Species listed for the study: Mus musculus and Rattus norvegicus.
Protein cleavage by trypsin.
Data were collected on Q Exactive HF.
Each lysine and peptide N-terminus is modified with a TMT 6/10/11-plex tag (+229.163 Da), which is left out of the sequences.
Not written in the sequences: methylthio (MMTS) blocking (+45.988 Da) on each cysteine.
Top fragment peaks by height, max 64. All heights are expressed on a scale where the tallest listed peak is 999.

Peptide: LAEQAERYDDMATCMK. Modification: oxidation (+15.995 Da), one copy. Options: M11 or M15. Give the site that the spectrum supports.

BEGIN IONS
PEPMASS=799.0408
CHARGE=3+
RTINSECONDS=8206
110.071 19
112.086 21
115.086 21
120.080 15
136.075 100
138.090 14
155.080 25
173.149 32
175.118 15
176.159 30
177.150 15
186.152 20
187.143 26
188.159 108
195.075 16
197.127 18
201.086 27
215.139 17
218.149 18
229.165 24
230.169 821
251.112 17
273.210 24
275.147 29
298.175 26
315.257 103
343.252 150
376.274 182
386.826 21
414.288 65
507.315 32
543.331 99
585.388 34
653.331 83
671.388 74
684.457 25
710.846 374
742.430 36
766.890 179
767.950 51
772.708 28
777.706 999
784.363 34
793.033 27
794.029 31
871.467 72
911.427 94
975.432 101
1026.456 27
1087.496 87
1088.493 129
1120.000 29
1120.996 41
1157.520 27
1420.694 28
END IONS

Localized to M11: LAEQAERYDDM[Oxidation]ATCMK. y(2) at 507.315 and b(11)^2 at 784.363 will fit M11 but will not fit M15.

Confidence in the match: confident, 98%
Peak annotations: y(1) = 376.274, y(2) = 507.315, y(6) = 975.432, b(1) = 343.252, b(2) = 414.288, b(3) = 543.331, b(4) = 671.388, b(5) = 742.430, b(6) = 871.467, b(9)^2 = 653.331, b(10) = 1420.694, b(10)^2 = 710.846, b(11)^2 = 784.363, y(6)-CH4SO = 911.427, y(7)-CH4SO = 1026.456, a(1) = 315.257, prec-CH4SO^3 = 777.706, prec-H2O^3 = 793.033, imm. R-NH3 = 112.086, imm. Y = 136.075, whole tag = 230.169